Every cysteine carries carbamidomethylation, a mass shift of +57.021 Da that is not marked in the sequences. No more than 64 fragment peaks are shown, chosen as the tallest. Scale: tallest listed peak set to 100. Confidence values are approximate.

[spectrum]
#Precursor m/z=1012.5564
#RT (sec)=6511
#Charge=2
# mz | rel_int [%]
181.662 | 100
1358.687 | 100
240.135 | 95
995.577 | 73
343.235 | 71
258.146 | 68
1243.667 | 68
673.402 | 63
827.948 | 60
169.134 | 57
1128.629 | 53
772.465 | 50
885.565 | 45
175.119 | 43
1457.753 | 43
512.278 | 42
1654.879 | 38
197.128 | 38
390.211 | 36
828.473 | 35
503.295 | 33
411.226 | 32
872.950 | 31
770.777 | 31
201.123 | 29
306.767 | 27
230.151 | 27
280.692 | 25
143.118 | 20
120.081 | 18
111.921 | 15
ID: ISGLPVVDDDGALVGIITNR (confident)
Elemental formula: C88H150N24O30; Calculated mass: 2023.0950 Da; Error: +1.6 ppm; Protein match: Inosine-5'-monophosphate dehydrogenase (guaB, P9WKI7); Protein positions: 154-173; Measured neutral mass: 2023.098 Da; Residues whose order the peaks leave open: I1-S2, L4-V6, D10-A12, G15-I16, T18-N19
Assigned peaks: 175.119 y1, 390.211 y3, 503.295 y4, 673.402 y6, 772.465 y7, 885.565 y8, 1128.629 y11, 1243.667 y12, 1358.687 y13, 1457.753 y14, 201.123 b2, 258.146 b3, 240.135 b3-H2O, 230.151 a3, 169.134 internal-PV-CO, 197.128 internal-PV, 411.226 internal-PVVD

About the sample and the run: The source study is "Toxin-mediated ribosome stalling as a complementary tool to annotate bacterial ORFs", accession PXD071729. Sample source (organism): Mycobacterium tuberculosis H37Rv. Protein digestion was performed with trypsin. Instrument: Orbitrap Eclipse.